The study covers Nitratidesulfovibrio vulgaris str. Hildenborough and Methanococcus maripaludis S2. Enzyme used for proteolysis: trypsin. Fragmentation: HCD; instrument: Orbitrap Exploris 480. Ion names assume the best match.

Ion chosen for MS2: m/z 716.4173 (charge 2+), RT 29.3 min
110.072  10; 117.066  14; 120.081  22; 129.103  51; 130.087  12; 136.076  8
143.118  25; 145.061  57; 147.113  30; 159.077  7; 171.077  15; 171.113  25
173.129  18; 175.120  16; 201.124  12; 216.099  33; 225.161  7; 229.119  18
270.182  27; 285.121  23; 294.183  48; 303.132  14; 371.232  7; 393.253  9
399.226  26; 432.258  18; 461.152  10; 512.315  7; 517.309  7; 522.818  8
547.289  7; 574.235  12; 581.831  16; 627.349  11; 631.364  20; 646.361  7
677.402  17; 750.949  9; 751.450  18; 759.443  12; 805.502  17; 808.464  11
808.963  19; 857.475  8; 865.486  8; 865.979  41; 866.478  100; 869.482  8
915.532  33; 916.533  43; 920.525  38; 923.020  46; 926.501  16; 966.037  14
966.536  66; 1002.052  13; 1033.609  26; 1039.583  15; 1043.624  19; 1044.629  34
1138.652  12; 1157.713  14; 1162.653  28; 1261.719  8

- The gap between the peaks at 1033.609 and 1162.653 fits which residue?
  Observed 129.044, residue mass 129.043, matched to glutamate (E).

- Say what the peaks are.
  147.113,y1 +K
294.183,y2 +F
393.253,y3 +V
677.402,y6 +GNI
805.502,y7 +K
920.525,y8 +D
1033.609,y9 +I
517.309,y9 2+
1162.653,y10 +E
581.831,y10 2+
1261.719,y11 +V
631.364,y11 2+
171.113,b2 +GL
270.182,b3 +V
399.226,b4 +E
512.315,b5 +I
926.501,b9
1039.583,b10 +I
1138.652,b11 +V
129.103,y1-H2O
130.087,y1-NH3
143.118,a2
371.232,a4
120.081,F immonium

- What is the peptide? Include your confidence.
  GLVEIDKGNIVFK (secure)
Probable second peptide in the scan: SGASIDDTELIKGVLVDKER (3+, m/z 715.72): b2 145.061, y1 175.120, b3 216.099, b4 303.132, y3 432.258, y4 547.289, y6 759.443, y8 915.532, y9 1043.624